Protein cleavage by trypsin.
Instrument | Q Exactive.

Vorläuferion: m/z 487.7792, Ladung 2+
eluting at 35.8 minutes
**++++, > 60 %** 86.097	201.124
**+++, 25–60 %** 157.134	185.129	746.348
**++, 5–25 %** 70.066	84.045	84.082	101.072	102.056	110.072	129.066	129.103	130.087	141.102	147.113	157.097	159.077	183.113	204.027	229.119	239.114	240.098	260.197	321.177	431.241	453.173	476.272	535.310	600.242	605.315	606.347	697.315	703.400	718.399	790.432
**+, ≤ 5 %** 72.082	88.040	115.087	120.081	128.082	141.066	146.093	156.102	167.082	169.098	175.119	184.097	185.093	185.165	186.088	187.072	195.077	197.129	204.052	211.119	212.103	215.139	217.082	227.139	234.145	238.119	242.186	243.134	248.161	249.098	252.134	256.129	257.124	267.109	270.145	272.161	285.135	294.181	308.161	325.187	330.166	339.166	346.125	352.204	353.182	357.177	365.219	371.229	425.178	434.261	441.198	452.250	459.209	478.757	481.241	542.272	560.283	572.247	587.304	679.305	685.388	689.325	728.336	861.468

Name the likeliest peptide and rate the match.
LASPATISSK (99%)

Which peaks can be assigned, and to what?
70.07 Imm-P; 84.08 Imm-K-NH3; 86.10 Imm-L/I; 129.10 y1-H2O; 130.09 y1-NH3; 147.11 y1; 157.13 a2; 185.13 b2; 234.15 y2; 238.12 int. ASP-H2O; 252.13 int. PAT-H2O; 256.13 int. ASP; 270.15 int. PAT; 272.16 b3; 321.18 y3; 352.20 y7 2+; 357.18 int. SPAT; 431.24 y9 2+; 434.26 y4; 535.31 y5; 606.35 y6; 685.39 y7-H2O; 703.40 y7; 790.43 y8; 861.47 y9